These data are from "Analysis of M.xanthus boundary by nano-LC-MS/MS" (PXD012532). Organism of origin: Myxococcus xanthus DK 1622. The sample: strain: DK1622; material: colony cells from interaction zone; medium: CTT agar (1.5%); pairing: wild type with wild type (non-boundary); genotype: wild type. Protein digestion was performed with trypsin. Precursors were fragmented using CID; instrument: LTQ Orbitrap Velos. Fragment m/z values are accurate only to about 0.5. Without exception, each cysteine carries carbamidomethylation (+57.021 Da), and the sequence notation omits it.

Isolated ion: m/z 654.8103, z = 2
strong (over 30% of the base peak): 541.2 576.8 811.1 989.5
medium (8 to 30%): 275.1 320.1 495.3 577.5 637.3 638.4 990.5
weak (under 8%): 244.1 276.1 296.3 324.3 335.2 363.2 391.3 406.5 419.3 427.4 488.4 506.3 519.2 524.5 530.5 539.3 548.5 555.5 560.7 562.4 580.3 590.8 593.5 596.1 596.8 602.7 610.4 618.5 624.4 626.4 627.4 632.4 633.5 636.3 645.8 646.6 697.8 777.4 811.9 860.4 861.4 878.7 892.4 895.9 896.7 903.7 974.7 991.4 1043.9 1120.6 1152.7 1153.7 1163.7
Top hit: GVYPDEEIAGMK (firm, 99%)
Mods: none
Chemical formula: C57H89N13O20S
Error: -0.5 ppm
Share of listed intensity explained: 52%
Assigned peaks:
989.5 y(9)
576.8 y(10)++
990.5 y(9) isotope
495.3 y(9)++
320.1 b(3)
645.8 precursor-H2O++
1152.7 y(10)
335.2 y(3)
626.4 y(11)++
777.4 y(7)
1153.7 y(10) isotope
892.4 y(8)